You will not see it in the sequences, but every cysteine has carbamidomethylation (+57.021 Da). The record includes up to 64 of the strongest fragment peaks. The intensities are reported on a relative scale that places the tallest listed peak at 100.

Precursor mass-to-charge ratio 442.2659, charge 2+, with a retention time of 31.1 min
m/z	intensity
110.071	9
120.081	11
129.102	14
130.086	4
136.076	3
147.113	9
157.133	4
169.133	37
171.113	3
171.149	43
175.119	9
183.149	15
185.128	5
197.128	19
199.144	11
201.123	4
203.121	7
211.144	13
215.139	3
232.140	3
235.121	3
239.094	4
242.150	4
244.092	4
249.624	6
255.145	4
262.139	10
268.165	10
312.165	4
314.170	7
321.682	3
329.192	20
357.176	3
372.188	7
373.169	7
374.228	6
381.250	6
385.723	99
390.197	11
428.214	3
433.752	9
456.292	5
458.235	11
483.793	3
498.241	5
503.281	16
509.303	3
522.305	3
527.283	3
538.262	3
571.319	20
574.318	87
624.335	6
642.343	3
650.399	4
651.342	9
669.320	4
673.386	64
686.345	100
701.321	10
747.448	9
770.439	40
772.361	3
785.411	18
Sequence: LPVALQDK [confident]
Formula: C40H70N10O12; Calculated mass: 882.5175 Da; Intensity explained: 58%; Species: Homo sapiens; Observed mass: 882.517 Da; Stretches of unproven order: none
Peak assignments: 385.723 [y7^2], 574.318 [y5], 673.386 [y6], 770.439 [y7], 169.133 [int(PV-28)], 197.128 [int(PV)], 503.281 [y4], 183.149 [a2], 129.102 [y1-18], 211.144 [b2], 390.197 [y3], 268.165 [int(PVA)], 262.139 [y2], 433.752 [prec-17^2], 147.113 [y1], 372.188 [y3-18], 373.169 [y3-17], 381.250 [b4], 624.335 [int(PVALQD)], 185.128 [int(AL)], 130.086 [y1-17], 157.133 [int(AL-28)], 244.092 [int(QD)], 242.150 [int(LQ)], 428.214 [int(ALQD)], 171.113 [int(VA)], 509.303 [int(PVALQ)], 357.176 [int(LQD)]

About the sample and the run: This one is from Homo sapiens. The spectra were recorded with HCD fragmentation.